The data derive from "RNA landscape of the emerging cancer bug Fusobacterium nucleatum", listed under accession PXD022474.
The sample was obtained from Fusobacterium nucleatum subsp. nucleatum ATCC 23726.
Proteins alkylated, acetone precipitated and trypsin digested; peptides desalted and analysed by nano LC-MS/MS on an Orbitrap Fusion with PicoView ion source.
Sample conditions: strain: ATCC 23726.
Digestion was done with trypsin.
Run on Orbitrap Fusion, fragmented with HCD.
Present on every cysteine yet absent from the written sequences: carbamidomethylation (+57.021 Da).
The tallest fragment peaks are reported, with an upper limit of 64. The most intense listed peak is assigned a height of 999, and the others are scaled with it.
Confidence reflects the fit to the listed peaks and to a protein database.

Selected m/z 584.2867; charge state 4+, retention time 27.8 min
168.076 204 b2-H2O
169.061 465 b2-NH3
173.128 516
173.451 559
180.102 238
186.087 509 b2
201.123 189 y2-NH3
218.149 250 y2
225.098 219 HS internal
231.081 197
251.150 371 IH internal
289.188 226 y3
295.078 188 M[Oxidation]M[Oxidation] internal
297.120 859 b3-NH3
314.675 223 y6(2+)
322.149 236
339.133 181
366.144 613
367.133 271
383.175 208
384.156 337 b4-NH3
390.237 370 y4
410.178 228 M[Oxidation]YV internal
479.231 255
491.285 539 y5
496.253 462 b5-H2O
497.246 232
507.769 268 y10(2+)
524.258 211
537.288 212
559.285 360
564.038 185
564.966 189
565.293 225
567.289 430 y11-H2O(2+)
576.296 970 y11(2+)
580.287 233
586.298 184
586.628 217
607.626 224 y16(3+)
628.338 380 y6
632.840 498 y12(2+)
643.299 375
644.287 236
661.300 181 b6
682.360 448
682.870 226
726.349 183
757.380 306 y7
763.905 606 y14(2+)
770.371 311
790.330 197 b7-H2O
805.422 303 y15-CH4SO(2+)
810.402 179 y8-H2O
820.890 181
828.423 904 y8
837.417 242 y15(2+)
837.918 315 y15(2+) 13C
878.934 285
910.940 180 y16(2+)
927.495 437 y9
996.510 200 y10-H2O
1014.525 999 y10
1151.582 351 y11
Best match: QGQSLM[Oxidation]M[Oxidation]YVIHSVAEHTTAAK (confidence 99%)
Modified residues: oxidation on M6 and oxidation on M7
Theoretical neutral mass: 2333.1144 Da
Mass error: +1.4 ppm
Matched intensity: 64%
Cleavages seen: 15 of 20
From protein: FAD dependent oxidoreductase (fixC, D5REM2)
Protein positions: 399-419
Taxon: Fusobacterium nucleatum
Observed mass: 2333.118 Da
Order not fixed by the main ion series: Q1-G2, Q3-L5, Y8-V9, A20-K21